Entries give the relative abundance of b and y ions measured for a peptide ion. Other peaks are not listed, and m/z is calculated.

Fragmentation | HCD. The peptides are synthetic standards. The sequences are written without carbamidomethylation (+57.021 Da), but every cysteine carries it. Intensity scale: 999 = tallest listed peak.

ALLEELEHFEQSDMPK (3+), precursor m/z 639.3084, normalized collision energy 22
147.1128; 12 = y1
185.1284; 342 = b2
244.1656; 26 = y2
298.2125; 93 = b3
375.2061; 20 = y3
427.2551; 36 = b4
491.2209; 9 = y8^2+
556.2977; 21 = b5
559.7504; 21 = y9^2+
606.3008; 30 = b10^2+
624.2717; 38 = y10^2+
680.8137; 65 = y11^2+
745.3350; 206 = y12^2+
809.8563; 478 = y13^2+
834.3662; 19 = y7
866.3984; 999 = y14^2+
922.9404; 16 = y15^2+

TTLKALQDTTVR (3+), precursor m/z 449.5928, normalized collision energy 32
175.1190; 315 = y1
203.1026; 428 = b2
238.6450; 40 = y4^2+
274.1874; 219 = y2
360.1878; 36 = y6^2+
375.2350; 439 = y3
476.2827; 543 = y4
515.3188; 127 = b5
516.2958; 452 = y9^2+
537.2955; 115 = b10^2+
591.3097; 999 = y5
623.3617; 147 = y11^2+
628.4028; 53 = b6
719.3682; 274 = y6
832.4523; 222 = y7
903.4894; 441 = y8

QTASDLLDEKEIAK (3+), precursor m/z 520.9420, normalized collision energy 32
147.1128; 439 = y1
218.1499; 350 = y2
230.1135; 93 = b2
294.6894; 49 = y5^2+
331.2340; 181 = y3
359.2107; 130 = y6^2+
416.7242; 206 = y7^2+
460.2766; 206 = y4
473.2662; 352 = y8^2+
503.2096; 55 = b5
529.8082; 480 = y9^2+
587.3217; 417 = y10^2+
616.2937; 61 = b6
630.8377; 864 = y11^2+
666.3563; 483 = y12^2+
716.8801; 94 = y13^2+
717.4141; 324 = y6
729.3777; 43 = b7
832.4411; 999 = y7
945.5251; 434 = y8
1058.6093; 67 = y9
1173.6361; 49 = y10
1260.6682; 21 = y11

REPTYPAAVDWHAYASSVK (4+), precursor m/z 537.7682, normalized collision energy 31
147.1128; 307 = y1
246.1812; 37 = y2
286.1510; 91 = b2
372.6874; 38 = b6^2+
420.2453; 50 = y4
431.7245; 125 = y8^2+
484.2514; 735 = b4
491.2824; 56 = y5
501.2527; 594 = y14^3+
524.7642; 293 = y9^2+
582.2776; 156 = y10^2+
589.2897; 32 = y16^3+
631.8118; 155 = y11^2+
647.3148; 999 = b5
654.3457; 155 = y6
667.3304; 374 = y12^2+
702.8489; 374 = y13^2+
725.3828; 297 = y7
751.3754; 547 = y14^2+
815.4046; 69 = b7
862.4418; 153 = y8
1048.5210; 43 = y9
1163.5480; 100 = y10
1262.6165; 35 = y11

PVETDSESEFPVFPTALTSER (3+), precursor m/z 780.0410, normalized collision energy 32
175.1190; 106 = y1
197.1284; 257 = b2
326.1711; 62 = b3
391.1936; 20 = y3
427.2187; 22 = b4
437.7351; 289 = y8^2+
492.2412; 80 = y4
511.2693; 192 = y9^2+
542.2457; 131 = b5
605.3253; 107 = y5
609.3299; 96 = y11^2+
629.2777; 13 = b6
676.3624; 128 = y6
682.8641; 19 = y12^2+
758.3203; 109 = b7
777.4101; 171 = y7
845.3523; 51 = b8
874.4629; 999 = y8
974.3949; 279 = b9
1021.5313; 330 = y9
1120.5997; 92 = y10
1121.4634; 203 = b10
1217.6525; 207 = y11
1317.5845; 56 = b12

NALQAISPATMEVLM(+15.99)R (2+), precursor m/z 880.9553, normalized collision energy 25
186.0873; 76 = b2
299.1714; 229 = b3
427.2299; 114 = b4
435.2384; 33 = y3
498.2671; 433 = b5
532.2674; 25 = y9^2+
534.3068; 26 = y4
611.3511; 158 = b6
663.3494; 49 = y5
698.3832; 110 = b7
731.8733; 39 = y13^2+
788.4153; 49 = y14^2+
794.3899; 33 = y6
1063.5275; 636 = y9
1150.5594; 999 = y10
1263.6436; 345 = y11
1334.6807; 320 = y12
1462.7393; 185 = y13

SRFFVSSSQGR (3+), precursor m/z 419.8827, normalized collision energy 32
175.1190; 457 = y1
232.1404; 150 = y2
244.1404; 142 = b2
360.1990; 259 = y3
362.6925; 30 = b6^2+
391.2088; 277 = b3
447.2310; 485 = y4
534.2631; 513 = y5
538.2772; 999 = b4
621.2951; 713 = y6
637.3456; 287 = b5
724.3777; 57 = b6

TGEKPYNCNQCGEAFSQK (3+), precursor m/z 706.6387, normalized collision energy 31
147.1128; 203 = y1
159.0764; 281 = b2
275.1714; 132 = y2
288.1190; 234 = b3
362.2034; 553 = y3
395.6901; 85 = b7^2+
416.2140; 98 = b4
463.7055; 156 = y8^2+
475.7055; 124 = b8^2+
509.2718; 354 = y4
527.7347; 42 = y9^2+
532.7269; 134 = b9^2+
580.3090; 470 = y5
596.7562; 271 = b10^2+
664.7715; 56 = y11^2+
676.3301; 205 = b6
676.7715; 62 = b11^2+
709.3515; 214 = y6
766.3730; 983 = y7
790.3730; 413 = b7
851.8511; 111 = y14^2+
926.4036; 999 = y8
950.4036; 180 = b8
1008.9305; 53 = y17^2+
1054.4623; 146 = y9
1064.4465; 136 = b9
1168.5051; 84 = y10
1192.5051; 79 = b10

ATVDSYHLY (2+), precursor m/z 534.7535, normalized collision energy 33
173.0921; 999 = b2
182.0812; 178 = y1
272.1605; 6 = b3
295.1652; 115 = y2
341.6634; 7 = y5^2+
387.1874; 35 = b4
387.6745; 7 = b7^2+
432.2242; 780 = y3
444.2165; 5 = b8^2+
448.7111; 28 = y7^2+
499.2349; 8 = y8^2+
595.2875; 118 = y4
682.3195; 325 = y5
774.3417; 20 = b7
797.3464; 838 = y6
887.4258; 7 = b8
896.4149; 439 = y7
997.4625; 43 = y8

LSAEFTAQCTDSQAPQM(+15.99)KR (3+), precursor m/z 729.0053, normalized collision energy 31
175.1190; 399 = y1
201.1234; 555 = b2
272.1605; 159 = b3
401.2031; 203 = b4
481.2478; 121 = y8^2+
589.2852; 126 = y10^2+
669.3005; 193 = y11^2+
675.3607; 999 = y5
720.3563; 328 = b7
733.3298; 340 = y12^2+
746.3978; 408 = y6
768.8483; 787 = y13^2+
819.3721; 950 = y14^2+
874.4564; 104 = y7
892.9064; 945 = y15^2+
957.4277; 329 = y16^2+
961.4884; 453 = y8
992.9462; 494 = y17^2+
1036.4623; 412 = y18^2+
1076.5153; 142 = y9
1177.5630; 219 = y10
1337.5936; 204 = y11

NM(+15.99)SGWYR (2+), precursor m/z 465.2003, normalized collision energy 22
175.1190; 96 = y1
262.0856; 490 = b2
338.1823; 180 = y2
349.1176; 45 = b3
406.1391; 14 = b4
408.1789; 152 = y6^2+
524.2616; 71 = y3
581.2831; 344 = y4
592.2184; 14 = b5
668.3151; 999 = y5
755.2817; 9 = b6
815.3505; 26 = y6

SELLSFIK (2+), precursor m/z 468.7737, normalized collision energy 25
147.1128; 58 = y1
217.0819; 758 = b2
260.1969; 39 = y2
304.1943; 9 = y5^2+
330.1660; 169 = b3
360.7364; 48 = y6^2+
407.2653; 39 = y3
443.2500; 15 = b4
494.2973; 279 = y4
530.2820; 4 = b5
607.3813; 445 = y5
677.3505; 7 = b6
720.4655; 999 = y6
790.4345; 3 = b7
849.5081; 29 = y7

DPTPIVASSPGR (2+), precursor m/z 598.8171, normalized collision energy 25
175.1190; 3 = y1
213.0870; 133 = b2
314.1347; 455 = b3
329.1932; 52 = y3
337.1850; 4 = y7^2+
393.7271; 6 = y8^2+
411.1874; 22 = b4
416.2252; 54 = y4
442.2534; 728 = y9^2+
492.7773; 218 = y10^2+
503.2572; 161 = y5
524.2715; 60 = b5
541.3036; 34 = y11^2+
574.2944; 350 = y6
623.3399; 80 = b6
673.3628; 366 = y7
694.3770; 46 = b7
781.4091; 13 = b8
786.4468; 95 = y8
868.4411; 6 = b9
883.4996; 999 = y9
984.5472; 95 = y10